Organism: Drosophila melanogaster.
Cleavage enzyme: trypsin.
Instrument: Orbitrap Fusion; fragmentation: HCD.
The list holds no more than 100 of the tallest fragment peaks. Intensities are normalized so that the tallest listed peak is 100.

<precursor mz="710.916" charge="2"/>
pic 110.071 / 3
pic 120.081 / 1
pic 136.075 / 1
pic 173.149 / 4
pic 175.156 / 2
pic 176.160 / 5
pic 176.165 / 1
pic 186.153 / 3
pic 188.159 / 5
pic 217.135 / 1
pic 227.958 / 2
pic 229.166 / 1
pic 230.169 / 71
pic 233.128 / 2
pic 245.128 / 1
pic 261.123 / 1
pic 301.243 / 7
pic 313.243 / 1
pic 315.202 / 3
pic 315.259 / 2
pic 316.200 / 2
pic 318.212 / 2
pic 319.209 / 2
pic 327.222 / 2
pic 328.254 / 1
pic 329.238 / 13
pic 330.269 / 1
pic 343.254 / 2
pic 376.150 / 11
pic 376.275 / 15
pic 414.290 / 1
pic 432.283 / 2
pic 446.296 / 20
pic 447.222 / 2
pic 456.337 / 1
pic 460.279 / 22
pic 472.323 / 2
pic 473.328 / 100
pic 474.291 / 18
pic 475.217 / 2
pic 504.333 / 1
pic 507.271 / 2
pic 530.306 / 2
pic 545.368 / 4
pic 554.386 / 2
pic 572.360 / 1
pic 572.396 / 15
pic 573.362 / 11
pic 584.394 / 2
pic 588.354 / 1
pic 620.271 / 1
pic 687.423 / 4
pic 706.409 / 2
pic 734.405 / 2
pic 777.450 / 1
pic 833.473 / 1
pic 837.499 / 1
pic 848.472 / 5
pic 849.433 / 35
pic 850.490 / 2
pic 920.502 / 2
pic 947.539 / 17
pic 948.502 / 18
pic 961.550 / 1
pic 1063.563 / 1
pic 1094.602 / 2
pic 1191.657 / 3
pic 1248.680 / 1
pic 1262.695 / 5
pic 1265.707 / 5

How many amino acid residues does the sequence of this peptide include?
8 amino acid residues.

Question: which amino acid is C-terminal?
Lysine, i.e. K.

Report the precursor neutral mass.
The calculation (m/z − 1.00728) × 2 returns 1419.817 Da.

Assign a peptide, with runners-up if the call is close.
1) [+229.1629]-PFPYDVPK[+229.1629] (90%)

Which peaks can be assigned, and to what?
120.081 [imm(F)]; 136.075 [imm(Y)]; 217.135 [FP-CO internal]; 230.169 [tag ion]; 233.128 [PY-CO internal]; 245.128 [FP internal]; 261.123 [PY internal]; 327.222 [b1]; 376.150 [PYD internal]; 376.275 [y1]; 446.296 [a2]; 473.328 [y2]; 474.291 [b2]; 475.217 [PYDV internal]; 554.386 [y3-H2O]; 572.396 [y3]; 687.423 [y4]; 706.409 [a4]; 734.405 [b4]; 849.433 [b5]; 850.490 [y5]; 920.502 [a6]; 947.539 [y6]; 948.502 [b6]; 1094.602 [y7]
Probably mixed in: [+229.1629]-VMLPYDPK[+229.1629] (2+), giving 460.279 [b2]; 573.362 [b3]; 588.354 [y3]; 833.473 [b5]; 848.472 [y5]; 961.550 [y6]